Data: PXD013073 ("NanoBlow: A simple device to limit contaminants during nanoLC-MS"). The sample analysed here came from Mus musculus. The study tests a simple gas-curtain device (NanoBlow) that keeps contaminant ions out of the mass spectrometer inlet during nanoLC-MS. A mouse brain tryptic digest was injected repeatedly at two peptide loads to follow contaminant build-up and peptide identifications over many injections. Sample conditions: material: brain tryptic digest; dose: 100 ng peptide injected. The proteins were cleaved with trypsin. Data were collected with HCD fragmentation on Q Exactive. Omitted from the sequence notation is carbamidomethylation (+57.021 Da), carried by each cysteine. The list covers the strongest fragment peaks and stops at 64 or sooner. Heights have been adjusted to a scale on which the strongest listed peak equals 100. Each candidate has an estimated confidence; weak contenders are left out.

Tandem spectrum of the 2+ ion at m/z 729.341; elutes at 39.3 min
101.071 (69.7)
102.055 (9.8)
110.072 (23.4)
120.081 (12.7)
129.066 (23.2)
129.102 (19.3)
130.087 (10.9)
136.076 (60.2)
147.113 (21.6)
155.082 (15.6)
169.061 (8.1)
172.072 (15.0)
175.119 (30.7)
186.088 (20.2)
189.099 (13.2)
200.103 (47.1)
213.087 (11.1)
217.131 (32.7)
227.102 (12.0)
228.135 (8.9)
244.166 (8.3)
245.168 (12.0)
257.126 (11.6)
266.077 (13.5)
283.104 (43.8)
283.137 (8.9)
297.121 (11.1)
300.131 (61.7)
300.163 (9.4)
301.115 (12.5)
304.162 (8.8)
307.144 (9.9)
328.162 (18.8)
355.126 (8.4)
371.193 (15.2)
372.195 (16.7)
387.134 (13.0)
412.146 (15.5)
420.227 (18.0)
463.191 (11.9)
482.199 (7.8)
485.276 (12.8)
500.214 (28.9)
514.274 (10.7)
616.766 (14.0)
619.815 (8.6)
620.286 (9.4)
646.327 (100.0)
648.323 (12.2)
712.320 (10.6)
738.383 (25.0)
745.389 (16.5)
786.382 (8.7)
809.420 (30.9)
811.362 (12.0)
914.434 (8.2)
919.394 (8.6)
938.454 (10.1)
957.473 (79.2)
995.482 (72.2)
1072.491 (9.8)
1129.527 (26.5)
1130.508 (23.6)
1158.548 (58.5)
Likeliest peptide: NGQYGEASALYER (99%)
Mods: none | Chemical formula: C62H92N18O23 | Theoretical neutral mass: 1456.6583 Da | Explained intensity: 36% | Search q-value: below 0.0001 | Neutral mass: 1456.667 Da
Fragment matches: 175.119 (y1 +R) | 304.162 (y2 +E) | 738.383 (y6) | 809.420 (y7 +A) | 938.454 (y8 +E) | 995.482 (y9 +G) | 1158.548 (y10 +Y) | 172.072 (b2 +NG) | 300.131 (b3 +Q) | 463.191 (b4 +Y) | 283.104 (b3-NH3) | 101.071 (imm Q) | 102.055 (imm E) | 136.076 (imm Y)